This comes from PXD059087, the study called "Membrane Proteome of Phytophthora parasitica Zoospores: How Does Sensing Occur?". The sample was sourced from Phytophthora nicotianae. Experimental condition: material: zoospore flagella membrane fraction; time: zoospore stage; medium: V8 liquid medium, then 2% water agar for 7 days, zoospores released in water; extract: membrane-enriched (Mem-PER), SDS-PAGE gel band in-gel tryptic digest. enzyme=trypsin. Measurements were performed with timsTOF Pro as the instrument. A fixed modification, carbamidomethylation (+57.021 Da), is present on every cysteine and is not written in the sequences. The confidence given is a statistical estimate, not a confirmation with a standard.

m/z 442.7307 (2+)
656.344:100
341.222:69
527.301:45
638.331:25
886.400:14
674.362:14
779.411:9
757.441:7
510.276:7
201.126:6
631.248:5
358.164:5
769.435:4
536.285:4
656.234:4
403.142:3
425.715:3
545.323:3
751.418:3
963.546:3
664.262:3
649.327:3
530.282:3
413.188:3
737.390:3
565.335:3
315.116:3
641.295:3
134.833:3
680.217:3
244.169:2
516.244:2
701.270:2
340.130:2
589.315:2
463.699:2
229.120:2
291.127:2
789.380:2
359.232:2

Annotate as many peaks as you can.
  656.344 y5
  341.222 y3
  527.301 y4
  638.331 y5-H2O
  510.276 y4-NH3
  201.126 a2
  358.164 b3
  769.435 y6
  751.418 y6-H2O
  413.188 int. EWP
  641.295 b5
  244.169 y2
  229.120 b2

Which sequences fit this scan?
DLEWPPK, almost certain

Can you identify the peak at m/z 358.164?
At m/z 358.164 the ion is b3, which denotes the first 3 residues (DLE), charge 1+.

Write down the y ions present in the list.
y2, y3, y4, y5 and y6.